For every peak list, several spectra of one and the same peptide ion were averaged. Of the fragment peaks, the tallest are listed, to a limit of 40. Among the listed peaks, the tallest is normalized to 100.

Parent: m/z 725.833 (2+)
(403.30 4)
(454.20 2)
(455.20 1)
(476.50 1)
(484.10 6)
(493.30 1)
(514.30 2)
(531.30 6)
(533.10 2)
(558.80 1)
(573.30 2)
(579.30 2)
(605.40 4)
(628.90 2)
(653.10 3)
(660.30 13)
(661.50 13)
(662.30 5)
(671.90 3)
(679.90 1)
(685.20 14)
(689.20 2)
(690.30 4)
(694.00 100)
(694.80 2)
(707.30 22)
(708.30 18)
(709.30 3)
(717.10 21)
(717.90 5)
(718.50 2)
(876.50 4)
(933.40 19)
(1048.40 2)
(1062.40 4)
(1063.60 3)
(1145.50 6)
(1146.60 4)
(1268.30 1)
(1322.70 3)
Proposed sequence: KLM(ox)EGSEEQNNR [99%]
Chemical formula: C56H95N19O24S; Calculated monoisotopic mass: 1449.6518 Da; Cleavages seen: 8 of 11
Marked peaks:
m/z 403.30: y3
m/z 531.30: y4
m/z 605.40: y10++
m/z 660.30: y5
m/z 717.10: prec-H2O++
m/z 876.50: y7
m/z 933.40: y8
m/z 1048.40: b9
m/z 1062.40: y9
m/z 1063.60: y9 M+1
m/z 1145.50: b10-NH3
m/z 1146.60: b10-NH3 M+1
m/z 1322.70: y11

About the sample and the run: The sample derives from Schizosaccharomyces pombe. Acquired with CID fragmentation. Expect fragment mass errors of up to 0.5 m/z.